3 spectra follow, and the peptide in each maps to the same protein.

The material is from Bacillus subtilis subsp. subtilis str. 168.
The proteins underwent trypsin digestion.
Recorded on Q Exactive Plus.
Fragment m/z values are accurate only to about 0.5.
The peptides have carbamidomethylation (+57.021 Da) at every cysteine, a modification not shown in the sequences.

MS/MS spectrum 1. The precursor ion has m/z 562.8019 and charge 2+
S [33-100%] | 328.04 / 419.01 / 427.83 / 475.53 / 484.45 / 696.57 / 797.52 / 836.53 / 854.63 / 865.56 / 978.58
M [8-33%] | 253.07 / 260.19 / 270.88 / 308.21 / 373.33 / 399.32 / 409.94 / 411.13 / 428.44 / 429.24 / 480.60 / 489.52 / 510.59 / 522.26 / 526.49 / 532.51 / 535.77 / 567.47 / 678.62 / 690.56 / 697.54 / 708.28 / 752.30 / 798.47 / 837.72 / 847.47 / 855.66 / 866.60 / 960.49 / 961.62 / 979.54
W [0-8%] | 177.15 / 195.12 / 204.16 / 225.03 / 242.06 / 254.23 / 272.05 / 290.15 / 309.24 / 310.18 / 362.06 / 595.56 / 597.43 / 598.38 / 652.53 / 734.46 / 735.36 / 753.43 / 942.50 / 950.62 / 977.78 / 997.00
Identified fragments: 253.07 = b2-H2O | 260.19 = y2 | 310.18 = b3-H2O | 328.04 = b3 | 373.33 = y3 | 399.32 = y7++ | 411.13 = b4-H2O | 427.83 = y8++ | 484.45 = y9++ | 510.59 = y4 | 567.47 = y5 | 597.43 = b6-H2O | 696.57 = y6 | 697.54 = y6 isotope | 734.46 = b7-H2O | 752.30 = b7 | 753.43 = b7 isotope | 797.52 = y7 | 798.47 = y7 isotope | 847.47 = b8-H2O | 854.63 = y8 | 855.66 = y8 isotope | 865.56 = b8 | 866.60 = b8 isotope | 960.49 = b9-H2O | 961.62 = b9-H2O isotope | 978.58 = b9 | 979.54 = b9 isotope
Likeliest peptide: [Formyl]-ELGTEGHLIK (confidence 85%)

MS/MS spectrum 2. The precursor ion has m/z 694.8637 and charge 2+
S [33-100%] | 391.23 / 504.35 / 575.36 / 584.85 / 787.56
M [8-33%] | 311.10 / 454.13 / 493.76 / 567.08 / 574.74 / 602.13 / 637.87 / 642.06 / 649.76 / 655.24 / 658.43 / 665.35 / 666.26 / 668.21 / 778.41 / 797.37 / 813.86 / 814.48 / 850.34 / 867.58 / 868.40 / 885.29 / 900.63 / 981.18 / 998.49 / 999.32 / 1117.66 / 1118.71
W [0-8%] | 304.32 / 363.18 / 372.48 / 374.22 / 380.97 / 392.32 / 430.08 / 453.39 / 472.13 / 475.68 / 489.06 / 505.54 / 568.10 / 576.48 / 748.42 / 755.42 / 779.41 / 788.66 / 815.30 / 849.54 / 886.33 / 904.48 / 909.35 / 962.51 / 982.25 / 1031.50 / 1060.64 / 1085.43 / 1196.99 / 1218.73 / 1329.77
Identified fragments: 304.32 = y2 | 311.10 = b3-H2O | 374.22 = y3-NH3 | 391.23 = y3 | 392.32 = y3 isotope | 472.13 = b4-NH3 | 504.35 = y4 | 505.54 = y4 isotope | 575.36 = y5 | 576.48 = y5 isotope | 787.56 = y7 | 788.66 = y7 isotope | 797.37 = b7-NH3 | 814.48 = b7 | 867.58 = b8-H2O | 868.40 = b8-NH3 | 900.63 = y8 | 998.49 = b9 | 999.32 = b9 isotope | 1060.64 = y9 | 1117.66 = y10 | 1118.71 = y10 isotope | 1218.73 = y11
Likeliest peptide: [Acetyl]-QTGCLVIAISER (confidence 90%)

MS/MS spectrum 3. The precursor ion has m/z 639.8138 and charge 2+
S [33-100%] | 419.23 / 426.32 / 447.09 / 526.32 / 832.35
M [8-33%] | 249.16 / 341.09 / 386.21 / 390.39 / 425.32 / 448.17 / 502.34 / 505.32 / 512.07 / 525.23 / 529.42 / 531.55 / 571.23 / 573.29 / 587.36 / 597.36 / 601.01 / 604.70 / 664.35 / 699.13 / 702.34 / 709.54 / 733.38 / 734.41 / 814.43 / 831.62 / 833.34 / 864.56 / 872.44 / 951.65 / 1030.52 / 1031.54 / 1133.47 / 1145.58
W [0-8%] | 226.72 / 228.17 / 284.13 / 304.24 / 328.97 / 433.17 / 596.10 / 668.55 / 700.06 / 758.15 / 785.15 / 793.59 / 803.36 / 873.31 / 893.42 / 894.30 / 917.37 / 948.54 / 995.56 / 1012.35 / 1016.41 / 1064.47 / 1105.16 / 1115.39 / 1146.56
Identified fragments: 249.16 = y2 | 284.13 = b3 | 419.23 = a4 | 447.09 = b4 | 448.17 = b4 isotope | 526.32 = b5-H2O | 587.36 = a6 | 597.36 = b6-H2O | 664.35 = y6 | 702.34 = b7 | 803.36 = b8 | 832.35 = y8 | 833.34 = y8 isotope | 917.37 = b9 | 995.56 = y9 | 1030.52 = b10 | 1031.54 = b10 isotope | 1145.58 = b11 | 1146.56 = b11 isotope
Likeliest peptide: LLGYPASTNLDD (confidence 99%)

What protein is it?
DNA integrity scanning protein DisA (disA, P37573).

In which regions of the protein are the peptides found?
QTGCLVIAISER (120-131), ELGTEGHLIK (214-223), LLGYPASTNLDD (276-287).

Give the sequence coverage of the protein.
The sequence coverage is 34 of 360 residues, equal to 9%.